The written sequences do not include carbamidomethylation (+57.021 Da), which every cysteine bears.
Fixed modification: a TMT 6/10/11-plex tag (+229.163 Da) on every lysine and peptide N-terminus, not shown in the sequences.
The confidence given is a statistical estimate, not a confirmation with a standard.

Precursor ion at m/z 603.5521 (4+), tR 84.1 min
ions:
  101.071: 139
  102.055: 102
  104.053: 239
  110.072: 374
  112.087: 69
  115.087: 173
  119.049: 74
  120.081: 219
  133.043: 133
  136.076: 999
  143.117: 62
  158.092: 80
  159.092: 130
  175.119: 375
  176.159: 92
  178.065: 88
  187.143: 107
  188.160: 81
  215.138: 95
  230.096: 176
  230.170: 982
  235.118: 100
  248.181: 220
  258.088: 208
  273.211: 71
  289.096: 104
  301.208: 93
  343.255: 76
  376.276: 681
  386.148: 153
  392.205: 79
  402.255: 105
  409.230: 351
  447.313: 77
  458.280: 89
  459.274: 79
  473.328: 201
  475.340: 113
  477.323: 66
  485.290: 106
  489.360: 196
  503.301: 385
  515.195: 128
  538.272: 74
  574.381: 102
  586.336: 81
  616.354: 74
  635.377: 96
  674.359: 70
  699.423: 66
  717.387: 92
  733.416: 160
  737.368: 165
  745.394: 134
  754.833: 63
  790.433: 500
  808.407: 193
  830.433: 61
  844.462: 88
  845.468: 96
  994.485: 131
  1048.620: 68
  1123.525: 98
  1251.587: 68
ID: ATTVMGIPCQEWAAQEPHR
Estimated probability: 0.99
Close rivals: none close
Chemical formula: C101[13C]4H164N29[15N]O31S2
Calculated monoisotopic mass: 2410.1725 Da
Mass error: +2.8 ppm
Intensity explained: 51%
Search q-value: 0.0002
Protein match: Plasminogen (PLG, P80009)
Observed mass: 2410.179 Da
Annotated peaks:
101.071 imm. Q
102.055 imm. E
104.053 imm. M
110.072 imm. H
112.087 imm. R-NH3
133.043 imm. C(cam)
158.092 y1-NH3
159.092 imm. W
175.119 y1
230.170 whole tag
273.211 a1
301.208 b1
386.148 int(PCQ)
392.205 y3-NH3
402.255 b2
409.230 y3
485.290 b3-H2O
503.301 b3
515.195 int(PCQE)
538.272 y4
733.416 b5
737.368 y6
754.833 y12++
790.433 b6
808.407 y7
994.485 y8
1123.525 y9
1251.587 y10

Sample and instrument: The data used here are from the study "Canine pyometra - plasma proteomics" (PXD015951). This one is from Canis lupus familiaris. Digestion was done with trypsin. Analysis was carried out on Q Exactive Plus.